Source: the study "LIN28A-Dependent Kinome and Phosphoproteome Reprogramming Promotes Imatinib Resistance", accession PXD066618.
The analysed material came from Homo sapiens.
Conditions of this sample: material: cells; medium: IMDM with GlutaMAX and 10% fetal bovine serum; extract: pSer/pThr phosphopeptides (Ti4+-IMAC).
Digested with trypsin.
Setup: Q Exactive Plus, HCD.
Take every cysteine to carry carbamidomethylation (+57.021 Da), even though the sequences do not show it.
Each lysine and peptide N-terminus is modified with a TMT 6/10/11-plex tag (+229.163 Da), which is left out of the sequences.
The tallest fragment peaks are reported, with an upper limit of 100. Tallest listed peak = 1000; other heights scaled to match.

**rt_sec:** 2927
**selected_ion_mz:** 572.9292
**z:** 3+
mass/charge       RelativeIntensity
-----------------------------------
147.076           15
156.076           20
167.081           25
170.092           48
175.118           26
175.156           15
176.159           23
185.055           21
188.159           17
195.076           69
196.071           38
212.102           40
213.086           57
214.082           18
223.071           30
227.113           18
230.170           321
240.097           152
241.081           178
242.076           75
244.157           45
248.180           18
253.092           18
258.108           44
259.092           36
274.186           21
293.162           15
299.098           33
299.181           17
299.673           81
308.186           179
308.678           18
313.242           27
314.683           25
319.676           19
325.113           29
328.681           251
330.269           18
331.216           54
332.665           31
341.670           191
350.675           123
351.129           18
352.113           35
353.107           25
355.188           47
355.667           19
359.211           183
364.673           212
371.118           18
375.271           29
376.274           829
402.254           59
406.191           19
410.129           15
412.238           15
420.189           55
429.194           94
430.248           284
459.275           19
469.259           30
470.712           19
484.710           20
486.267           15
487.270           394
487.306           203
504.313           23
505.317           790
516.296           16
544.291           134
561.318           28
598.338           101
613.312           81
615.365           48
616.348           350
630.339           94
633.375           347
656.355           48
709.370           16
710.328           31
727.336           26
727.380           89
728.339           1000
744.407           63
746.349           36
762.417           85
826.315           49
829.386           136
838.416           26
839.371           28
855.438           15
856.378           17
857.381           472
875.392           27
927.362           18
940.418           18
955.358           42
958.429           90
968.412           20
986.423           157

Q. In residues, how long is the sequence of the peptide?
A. It has 11 residues.

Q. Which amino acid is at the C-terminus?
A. Lysine, K.

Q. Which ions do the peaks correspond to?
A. 728.339 [b6-H3PO4], 376.274 [y1], 505.317 [y2], 857.381 [b7-H3PO4], 487.270 [b3], 616.348 [y3-NH3], 633.375 [y3], 230.170 [cleaved tag], 430.248 [b2], 487.306 [y2-H2O], 359.211 [b1], 308.186 [y3-H2O²⁺], 241.081 [EE-H2O internal], 986.423 [b8-H3PO4], 240.097 [EQ-H2O internal], 544.291 [b4], 762.417 [y4], 613.312 [b5-H3PO4], 744.407 [y4-H2O], 402.254 [a2], 331.216 [a1], 826.315 [b6], 615.365 [y3-H2O], 244.157 [y2-H2O²⁺], 258.108 [EQ internal], 955.358 [b7], 259.092 [EE internal], 469.259 [b3-H2O], 459.275 [a3], 308.678 [y3-NH3²⁺], 927.362 [a7], 516.296 [a4], 412.238 [b2-H2O]

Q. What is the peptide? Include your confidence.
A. EAGGS[+79.9663]DEEQEK - confident

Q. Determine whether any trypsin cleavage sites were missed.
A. Zero missed sites.